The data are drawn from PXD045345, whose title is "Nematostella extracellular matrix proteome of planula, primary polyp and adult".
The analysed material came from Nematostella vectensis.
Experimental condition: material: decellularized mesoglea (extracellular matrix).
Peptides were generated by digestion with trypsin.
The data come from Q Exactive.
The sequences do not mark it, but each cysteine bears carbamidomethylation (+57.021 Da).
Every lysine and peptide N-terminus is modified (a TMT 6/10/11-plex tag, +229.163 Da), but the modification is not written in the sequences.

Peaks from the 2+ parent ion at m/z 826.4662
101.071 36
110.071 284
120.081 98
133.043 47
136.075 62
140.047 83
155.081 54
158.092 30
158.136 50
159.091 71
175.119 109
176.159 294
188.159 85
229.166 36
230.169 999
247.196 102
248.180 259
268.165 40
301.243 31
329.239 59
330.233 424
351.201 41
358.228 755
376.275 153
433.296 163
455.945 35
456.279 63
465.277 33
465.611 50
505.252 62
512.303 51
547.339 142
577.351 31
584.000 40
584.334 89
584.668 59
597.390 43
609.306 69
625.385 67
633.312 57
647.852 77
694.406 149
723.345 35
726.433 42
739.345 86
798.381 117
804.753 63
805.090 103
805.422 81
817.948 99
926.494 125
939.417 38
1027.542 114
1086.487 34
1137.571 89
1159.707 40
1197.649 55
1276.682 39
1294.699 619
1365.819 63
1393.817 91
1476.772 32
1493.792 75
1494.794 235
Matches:
1. QPGLTTMFNGK - 0.99
Modifications: only the fixed ones | Calculated monoisotopic mass: 1650.9169 Da | Explained intensity: 56% | Bond coverage: 9 of 10 | Protein match: NEDD8-activating enzyme E1 catalytic subunit (NEMVEDRAFT_v1g103714, A7S3Z1) | Protein's organism: Nematostella vectensis | Observed mass: 1650.918 Da
Interpreted peaks:
101.071 36 Q immonium
110.071 284 ?
120.081 98 F immonium
133.043 47 ?
136.075 62 ?
140.047 83 ?
155.081 54 PG internal
158.092 30 ?
158.136 50 ?
159.091 71 ?
175.119 109 ?
176.159 294 ?
188.159 85 ?
229.166 36 ?
230.169 999 cleaved tag
247.196 102 ?
248.180 259 ?
268.165 40 PGL internal
301.243 31 ?
329.239 59 ?
330.233 424 a1
351.201 41 ?
358.228 755 b1
376.275 153 y1
433.296 163 y2
455.945 35 ?
456.279 63 ?
465.277 33 ?
465.611 50 ?
505.252 62 ?
512.303 51 b3
547.339 142 y3
577.351 31 ?
584.000 40 ?
584.334 89 ?
584.668 59 ?
597.390 43 a4
609.306 69 ?
625.385 67 b4
633.312 57 ?
647.852 77 y10 2+
694.406 149 y4
723.345 35 ?
726.433 42 b5
739.345 86 ?
798.381 117 ?
804.753 63 ?
805.090 103 ?
805.422 81 ?
817.948 99 precursor-NH3 2+
926.494 125 y6
939.417 38 ?
1027.542 114 y7
1086.487 34 ?
1137.571 89 ?
1159.707 40 ?
1197.649 55 y9
1276.682 39 y10-H2O
1294.699 619 y10
1365.819 63 ?
1393.817 91 ?
1476.772 32 ?
1493.792 75 ?
1494.794 235 ?